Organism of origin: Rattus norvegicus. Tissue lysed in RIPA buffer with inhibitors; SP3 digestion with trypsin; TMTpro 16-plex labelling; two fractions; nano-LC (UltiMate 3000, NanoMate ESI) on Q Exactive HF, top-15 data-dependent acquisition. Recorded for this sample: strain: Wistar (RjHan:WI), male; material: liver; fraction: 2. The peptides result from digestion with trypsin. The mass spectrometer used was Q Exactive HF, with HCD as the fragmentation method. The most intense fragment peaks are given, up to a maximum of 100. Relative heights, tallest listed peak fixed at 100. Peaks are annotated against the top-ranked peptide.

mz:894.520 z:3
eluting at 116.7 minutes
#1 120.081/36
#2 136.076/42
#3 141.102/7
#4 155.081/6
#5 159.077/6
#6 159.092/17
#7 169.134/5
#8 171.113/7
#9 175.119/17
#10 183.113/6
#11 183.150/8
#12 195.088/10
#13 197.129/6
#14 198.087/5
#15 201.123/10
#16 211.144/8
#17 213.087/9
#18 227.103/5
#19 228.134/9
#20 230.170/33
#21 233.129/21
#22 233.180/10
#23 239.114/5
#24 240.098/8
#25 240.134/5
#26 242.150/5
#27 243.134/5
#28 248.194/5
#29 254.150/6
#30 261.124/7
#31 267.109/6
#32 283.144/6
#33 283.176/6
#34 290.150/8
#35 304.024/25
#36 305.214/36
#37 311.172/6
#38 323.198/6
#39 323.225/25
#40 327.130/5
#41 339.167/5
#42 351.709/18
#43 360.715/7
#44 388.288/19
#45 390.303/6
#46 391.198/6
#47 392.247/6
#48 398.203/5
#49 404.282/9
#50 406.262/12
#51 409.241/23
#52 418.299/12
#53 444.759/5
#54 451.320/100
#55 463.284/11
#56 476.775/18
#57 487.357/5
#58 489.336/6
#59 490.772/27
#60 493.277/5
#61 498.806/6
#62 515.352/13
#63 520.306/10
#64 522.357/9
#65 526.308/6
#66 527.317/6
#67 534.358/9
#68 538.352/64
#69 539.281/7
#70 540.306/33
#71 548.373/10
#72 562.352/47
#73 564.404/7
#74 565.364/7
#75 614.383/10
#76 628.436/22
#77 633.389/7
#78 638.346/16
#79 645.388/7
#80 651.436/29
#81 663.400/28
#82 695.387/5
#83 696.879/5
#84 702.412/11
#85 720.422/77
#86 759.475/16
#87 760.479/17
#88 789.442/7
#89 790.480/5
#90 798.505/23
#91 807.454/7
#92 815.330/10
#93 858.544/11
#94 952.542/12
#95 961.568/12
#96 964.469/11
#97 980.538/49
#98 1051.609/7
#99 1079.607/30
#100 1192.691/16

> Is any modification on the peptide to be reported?
Yes, a TMTpro tag on the N-terminus and a TMTpro tag on K20.

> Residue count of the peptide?
A total of 20 residues.

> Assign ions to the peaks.
  120.081 imm. F
  136.076 imm. Y
  155.081 internal GP
  159.077 internal TG
  171.113 internal LG
  183.113 internal VT-H2O
  201.123 internal VT
  233.129 internal PY-CO
  261.124 internal PY
  305.214 whole tag
  406.262 b1+
  451.320 y1+
  463.284 b2+
  534.358 a3+
  538.352 y2+
  562.352 b3+
  645.388 b4-H2O+
  651.436 y3+
  663.400 b4+
  702.412 b5-H2O+
  720.422 b5+
  798.505 y4+
  952.542 a7+
  961.568 y5+
  980.538 b7+
  1051.609 a8+
  1079.607 b8+
  1192.691 b9+

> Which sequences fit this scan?
(tmtpro)-TGVTGPYVLGTGLSLYFLSK(tmtpro)
P(correct): 0.99